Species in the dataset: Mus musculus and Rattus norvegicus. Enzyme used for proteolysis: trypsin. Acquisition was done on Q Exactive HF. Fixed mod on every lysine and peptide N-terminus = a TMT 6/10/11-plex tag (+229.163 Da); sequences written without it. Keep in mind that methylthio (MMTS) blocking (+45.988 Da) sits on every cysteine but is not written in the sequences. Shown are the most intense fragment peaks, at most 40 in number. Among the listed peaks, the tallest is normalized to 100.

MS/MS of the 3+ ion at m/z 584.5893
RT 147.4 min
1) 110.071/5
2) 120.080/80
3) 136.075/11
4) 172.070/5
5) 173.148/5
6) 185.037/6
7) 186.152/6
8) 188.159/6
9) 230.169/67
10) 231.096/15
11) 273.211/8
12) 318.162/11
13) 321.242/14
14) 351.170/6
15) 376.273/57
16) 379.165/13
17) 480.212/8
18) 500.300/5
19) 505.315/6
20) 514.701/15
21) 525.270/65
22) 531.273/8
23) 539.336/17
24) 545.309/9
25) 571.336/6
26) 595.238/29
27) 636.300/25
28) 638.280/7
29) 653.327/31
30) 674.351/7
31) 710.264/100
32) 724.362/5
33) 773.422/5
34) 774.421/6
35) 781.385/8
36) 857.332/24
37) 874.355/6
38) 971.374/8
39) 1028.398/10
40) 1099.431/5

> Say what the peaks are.
120.080 = imm. F; 172.070 = internal NG; 230.169 = whole tag; 351.170 = a1; 376.273 = y1; 379.165 = b1; 480.212 = b2; 525.270 = y2; 595.238 = b3; 636.300 = y3-NH3; 653.327 = y3; 710.264 = b4; 724.362 = y4; 781.385 = y5; 857.332 = b5; 971.374 = b6; 1028.398 = b7; 1099.431 = b8

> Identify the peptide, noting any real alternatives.
CTDDFNGAQCK
Match probability: 99%

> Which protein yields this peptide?
26S proteasome regulatory subunit 6A (Psmc3, O88685, Mus musculus), residues 390 to 400 (shared; other genes: 1).

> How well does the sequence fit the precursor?
With a calculated m/z of 584.5924, the error comes to -5.2 ppm.

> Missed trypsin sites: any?
No missed sites.